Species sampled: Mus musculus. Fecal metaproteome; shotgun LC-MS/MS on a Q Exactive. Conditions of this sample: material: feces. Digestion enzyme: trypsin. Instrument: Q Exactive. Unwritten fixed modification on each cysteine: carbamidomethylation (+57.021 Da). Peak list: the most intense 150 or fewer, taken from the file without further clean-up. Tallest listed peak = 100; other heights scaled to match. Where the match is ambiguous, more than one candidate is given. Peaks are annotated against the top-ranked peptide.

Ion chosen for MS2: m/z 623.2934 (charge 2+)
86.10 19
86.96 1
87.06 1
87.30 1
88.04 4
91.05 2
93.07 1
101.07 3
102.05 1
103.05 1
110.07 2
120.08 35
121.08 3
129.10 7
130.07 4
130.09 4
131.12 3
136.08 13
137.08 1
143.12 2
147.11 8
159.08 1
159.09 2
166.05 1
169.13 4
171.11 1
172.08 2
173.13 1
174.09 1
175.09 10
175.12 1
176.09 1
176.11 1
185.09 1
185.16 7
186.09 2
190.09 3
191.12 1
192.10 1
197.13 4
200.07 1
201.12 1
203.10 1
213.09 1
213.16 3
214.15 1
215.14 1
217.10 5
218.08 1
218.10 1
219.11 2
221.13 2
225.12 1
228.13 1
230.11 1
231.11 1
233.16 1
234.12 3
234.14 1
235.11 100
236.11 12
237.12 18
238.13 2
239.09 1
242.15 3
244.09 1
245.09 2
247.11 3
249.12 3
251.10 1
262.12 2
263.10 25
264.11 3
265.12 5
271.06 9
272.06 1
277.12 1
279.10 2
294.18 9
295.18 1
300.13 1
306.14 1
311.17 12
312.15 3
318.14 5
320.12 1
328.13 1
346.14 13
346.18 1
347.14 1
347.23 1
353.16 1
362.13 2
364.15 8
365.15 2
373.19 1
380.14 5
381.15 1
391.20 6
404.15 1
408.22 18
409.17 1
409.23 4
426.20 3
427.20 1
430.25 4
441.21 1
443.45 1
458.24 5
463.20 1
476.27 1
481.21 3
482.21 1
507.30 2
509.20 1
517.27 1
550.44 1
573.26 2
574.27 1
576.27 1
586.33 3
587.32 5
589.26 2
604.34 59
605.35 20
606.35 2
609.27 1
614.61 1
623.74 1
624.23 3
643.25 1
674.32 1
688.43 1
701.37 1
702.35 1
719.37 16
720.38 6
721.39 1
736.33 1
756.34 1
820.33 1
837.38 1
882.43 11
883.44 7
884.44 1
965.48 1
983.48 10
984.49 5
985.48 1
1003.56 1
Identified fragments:
y1+ +K: 147.11
y2+ +F: 294.18
y3+ +N: 408.22
y4+ +V: 507.30
y5+ +P: 604.34
y6+ +D: 719.37
y7+ +Y: 882.43
y8+ +T: 983.48
b2+ +DF: 263.10
b3+ +T: 364.15
y1-H2O+: 129.10
y1-NH3+: 130.09
y3-NH3+: 391.20
y5-NH3+: 587.32
y8-H2O+: 965.48
b2-H2O+: 245.09
b3-H2O+: 346.14
b4-H2O+: 509.20
a1+: 88.04
a2+: 235.11
PV-CO internal: 169.13
DP-CO internal: 185.09
PV internal: 197.13
DP internal: 213.09
FT-CO internal: 221.13
FT-H2O internal: 231.11
NF-CO internal: 234.12
TY-CO internal: 237.12
TY-H2O internal: 247.11
FT internal: 249.12
YD-CO internal: 251.10
NF internal: 262.12
TY internal: 265.12
YD internal: 279.10
PVN internal: 311.17
TYD-H2O internal: 362.13
TYD internal: 380.14
PVNF internal: 458.24
imm. N: 87.06
imm. F: 120.08
imm. Y: 136.08
imm. F M+1: 121.08
imm. Y M+1: 137.08
a2+ M+1: 236.11
TY-CO internal M+1: 238.13
b2+ M+1: 264.11
y2+ M+1: 295.18
b3-H2O+ M+1: 347.14
b3+ M+1: 365.15
TYD internal M+1: 381.15
y3+ M+1: 409.23
y5+ M+1: 605.35
y5+ M+2: 606.35
y6+ M+1: 720.38
y7+ M+1: 883.44
y7+ M+2: 884.44
y8+ M+1: 984.49
Top hit: DFTYDPVNFK
Certainty: 0.99
Elemental formula: C59H80N12O18 | Calculated monoisotopic mass: 1244.5714 Da | Precursor mass error: +0.7 ppm | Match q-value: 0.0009 | Protein match: Sucrase-isomaltase, intestinal (Mgam, A0A571BF69) | Protein positions: 396-405